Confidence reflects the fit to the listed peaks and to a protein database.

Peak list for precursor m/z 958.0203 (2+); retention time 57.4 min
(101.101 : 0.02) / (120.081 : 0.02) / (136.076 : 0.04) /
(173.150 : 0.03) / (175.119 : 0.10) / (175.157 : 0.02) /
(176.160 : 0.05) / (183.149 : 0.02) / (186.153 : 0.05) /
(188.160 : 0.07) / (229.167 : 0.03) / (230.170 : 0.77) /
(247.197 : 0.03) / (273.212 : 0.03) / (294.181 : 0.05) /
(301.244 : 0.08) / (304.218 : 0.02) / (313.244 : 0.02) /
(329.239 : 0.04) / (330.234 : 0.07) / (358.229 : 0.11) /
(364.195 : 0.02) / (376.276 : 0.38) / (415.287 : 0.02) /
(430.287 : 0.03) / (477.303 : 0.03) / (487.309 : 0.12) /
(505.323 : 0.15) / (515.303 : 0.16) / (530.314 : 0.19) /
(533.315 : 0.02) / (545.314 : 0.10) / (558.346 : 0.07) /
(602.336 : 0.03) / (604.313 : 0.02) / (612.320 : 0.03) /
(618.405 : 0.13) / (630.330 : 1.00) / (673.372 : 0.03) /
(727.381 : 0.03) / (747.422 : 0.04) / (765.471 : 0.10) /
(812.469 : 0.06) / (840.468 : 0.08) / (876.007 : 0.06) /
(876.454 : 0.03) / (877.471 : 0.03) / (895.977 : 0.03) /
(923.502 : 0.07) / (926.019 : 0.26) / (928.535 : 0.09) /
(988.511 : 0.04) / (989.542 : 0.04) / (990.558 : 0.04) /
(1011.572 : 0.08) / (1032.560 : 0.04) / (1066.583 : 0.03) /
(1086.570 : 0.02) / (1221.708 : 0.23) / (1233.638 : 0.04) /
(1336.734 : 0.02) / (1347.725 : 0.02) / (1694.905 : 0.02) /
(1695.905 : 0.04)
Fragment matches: y1+ +K[TMT6plex] at 376.276 | y2+ +E at 505.323 | y3+ +I at 618.405 | y4+ +F at 765.471 | y5+ +Y at 928.535 | b2+ +[TMT6plex]-GK[Succinyl] at 515.303 | b3+ +D at 630.330 | b4+ +P at 727.381 | b5+ +L at 840.468 | y6-CH4SO+ at 1011.572 | y8-CH4SO+ at 1221.708 | y9-CH4SO+ at 1336.734 | b3-H2O+ at 612.320 | b6-CH4SO+ at 923.502 | b7-CH4SO+ at 1086.570 | b8-CH4SO+ at 1233.638 | a2+ at 487.309 | a3+ at 602.336 | a5+ at 812.469 | precursor-CH4SO++ at 926.019 | imm. F at 120.081 | imm. Y at 136.076 | whole tag at 230.170
Ranked matches:
1. [TMT6plex]-GK[Succinyl]DPLM[Oxidation]YFIEK[TMT6plex] (0.90)
Chemical formula: C83[13C]8H141N15[15N]2O25S
Share of listed intensity explained: 68%
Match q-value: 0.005
Neutral mass: 1914.026 Da

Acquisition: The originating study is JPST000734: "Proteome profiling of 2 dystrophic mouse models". Sample origin: Mus musculus. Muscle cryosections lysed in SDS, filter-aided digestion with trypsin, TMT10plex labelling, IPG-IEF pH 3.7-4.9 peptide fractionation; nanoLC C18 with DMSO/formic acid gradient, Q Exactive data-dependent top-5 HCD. The sample: strain: C57BL/6 background; material: tibialis anterior muscle; health: mixed: healthy and Duchenne muscular dystrophy models; time: 16 weeks of age; multiplexed genotypes: wild type, mdx, mdx52 (3 mice each); fraction: IEF fraction 25. The sample was digested using trypsin. Mass spectrometer: Q Exactive. Fragmentation method: HCD.